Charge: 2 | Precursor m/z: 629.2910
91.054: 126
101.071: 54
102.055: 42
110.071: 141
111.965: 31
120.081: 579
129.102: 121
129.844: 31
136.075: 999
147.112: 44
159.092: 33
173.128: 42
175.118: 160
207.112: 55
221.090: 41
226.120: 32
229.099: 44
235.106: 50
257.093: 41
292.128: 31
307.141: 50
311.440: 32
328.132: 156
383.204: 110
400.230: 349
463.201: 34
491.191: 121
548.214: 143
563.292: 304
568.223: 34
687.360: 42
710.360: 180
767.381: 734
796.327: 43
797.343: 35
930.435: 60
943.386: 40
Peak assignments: 101.07 -> Imm-Q, 120.08 -> Imm-F, 136.08 -> Imm-Y, 175.12 -> y1, 207.11 -> internal AY-CO, 221.09 -> internal YG, 226.12 -> internal PQ, 229.10 -> a2, 235.11 -> internal AY, 257.09 -> b2, 292.13 -> internal AYG, 328.13 -> b3, 383.20 -> y3-NH3, 400.23 -> y3, 463.20 -> a4, 491.19 -> b4, 548.21 -> b5, 563.29 -> y4, 710.36 -> y5, 767.38 -> y6, 930.44 -> y7
Ranking:
  C[Pyro-carbamidomethyl]LAYGFYPQR	leaning
Precursor neutral mass: 1256.567 Da

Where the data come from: The proteins had been digested by trypsin. Spectra from Q Exactive Plus.